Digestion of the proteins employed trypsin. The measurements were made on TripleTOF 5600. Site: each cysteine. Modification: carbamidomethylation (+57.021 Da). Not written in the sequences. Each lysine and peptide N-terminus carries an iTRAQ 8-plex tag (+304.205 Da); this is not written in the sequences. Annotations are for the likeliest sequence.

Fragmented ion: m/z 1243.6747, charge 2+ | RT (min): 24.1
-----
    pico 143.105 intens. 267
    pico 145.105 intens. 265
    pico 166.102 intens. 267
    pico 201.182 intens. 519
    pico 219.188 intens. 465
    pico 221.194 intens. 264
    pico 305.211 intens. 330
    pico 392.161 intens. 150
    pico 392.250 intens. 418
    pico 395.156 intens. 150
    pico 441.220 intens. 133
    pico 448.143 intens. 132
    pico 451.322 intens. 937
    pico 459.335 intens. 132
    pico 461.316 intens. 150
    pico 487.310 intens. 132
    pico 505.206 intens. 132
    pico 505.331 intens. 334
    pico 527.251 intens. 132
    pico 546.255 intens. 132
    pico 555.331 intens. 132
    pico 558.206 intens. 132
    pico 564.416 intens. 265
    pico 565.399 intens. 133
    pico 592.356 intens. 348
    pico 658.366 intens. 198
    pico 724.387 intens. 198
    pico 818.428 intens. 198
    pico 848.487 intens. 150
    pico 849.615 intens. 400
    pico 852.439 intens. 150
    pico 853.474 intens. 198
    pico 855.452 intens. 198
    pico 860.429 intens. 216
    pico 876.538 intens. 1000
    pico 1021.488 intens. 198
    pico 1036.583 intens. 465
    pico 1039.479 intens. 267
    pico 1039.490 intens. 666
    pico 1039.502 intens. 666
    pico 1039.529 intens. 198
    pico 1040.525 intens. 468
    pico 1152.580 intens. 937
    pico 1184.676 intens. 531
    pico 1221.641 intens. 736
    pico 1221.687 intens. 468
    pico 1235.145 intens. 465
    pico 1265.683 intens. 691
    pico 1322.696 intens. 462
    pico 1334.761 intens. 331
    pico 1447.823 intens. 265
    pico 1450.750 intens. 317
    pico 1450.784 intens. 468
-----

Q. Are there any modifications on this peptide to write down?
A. No modification to report.

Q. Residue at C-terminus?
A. That is lysine (K).

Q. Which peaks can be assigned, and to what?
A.
y(1) +K 451.322
y(5) 876.538
y(6) +C 1036.583
y(8) +GQ 1221.641
y(9) +I 1334.761
y(10) +I 1447.823
b(1) +S 392.250
b(2) +I 505.331
b(3) +S 592.356
b(7) 1039.502
b(8) +I 1152.580
b(9) +I 1265.683
b(10) +G 1322.696
b(11) +Q 1450.750
y(16)-NH3++ 1039.529
b(2)-H2O 487.310
b(7)-H2O 1021.488
precursor-NH3++ 1235.145
whole tag 305.211

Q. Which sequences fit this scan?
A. SISCTADIIGQCPSQLK
Match confidence: 99%
Competing matches: -